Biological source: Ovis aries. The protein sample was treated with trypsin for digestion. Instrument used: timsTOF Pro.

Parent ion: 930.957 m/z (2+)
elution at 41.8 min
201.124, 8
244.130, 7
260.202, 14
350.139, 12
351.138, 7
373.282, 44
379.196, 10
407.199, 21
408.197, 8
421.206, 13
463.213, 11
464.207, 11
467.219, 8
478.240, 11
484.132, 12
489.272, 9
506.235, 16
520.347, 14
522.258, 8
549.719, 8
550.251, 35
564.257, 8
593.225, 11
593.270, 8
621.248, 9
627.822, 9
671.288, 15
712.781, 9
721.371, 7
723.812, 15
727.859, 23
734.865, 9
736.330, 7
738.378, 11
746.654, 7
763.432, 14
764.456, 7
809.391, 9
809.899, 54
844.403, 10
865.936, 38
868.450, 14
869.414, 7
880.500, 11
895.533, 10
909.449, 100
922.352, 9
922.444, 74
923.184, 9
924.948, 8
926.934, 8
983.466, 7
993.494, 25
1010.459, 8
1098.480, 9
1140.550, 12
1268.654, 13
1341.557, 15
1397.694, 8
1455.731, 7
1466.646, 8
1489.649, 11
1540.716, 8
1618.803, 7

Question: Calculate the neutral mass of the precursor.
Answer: First m/z − 1.00728, then × 2: 1859.899 Da.

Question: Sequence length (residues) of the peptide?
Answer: Residue count: 15.

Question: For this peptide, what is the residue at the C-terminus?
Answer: Lysine, symbol K.

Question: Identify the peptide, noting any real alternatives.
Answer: (carb)-SIYGEKFDDENFILK
Reliability: 85%

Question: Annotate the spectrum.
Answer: 244.130 is b2, 260.202 is y2, 373.282 is y3, 379.196 is a3, 407.199 is b3, 464.207 is b4, 520.347 is y4, 671.288 is b11^2, 727.859 is y12^2, 763.432 is y6, 809.391 is y13^2, 865.936 is y14^2, 922.444 is precursor-NH3^2, 983.466 is b8, 993.494 is y8, 1098.480 is b9, 1140.550 is y9, 1268.654 is y10, 1341.557 is b11, 1397.694 is y11

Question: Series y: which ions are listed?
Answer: y2, y3, y4, y6, y8, y9, y10, y11, y12, y13 and y14.

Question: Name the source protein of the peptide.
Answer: Peptidyl-prolyl cis-trans isomerase (JEQ12_003591, A0A836D0K9), residues 106 to 120 (shared; other genes: 9).

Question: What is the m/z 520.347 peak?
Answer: m/z 520.347 corresponds to y4, i.e. the last 4 residues (FILK), charge 1+.

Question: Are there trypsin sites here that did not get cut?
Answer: It contains 1, located after K6.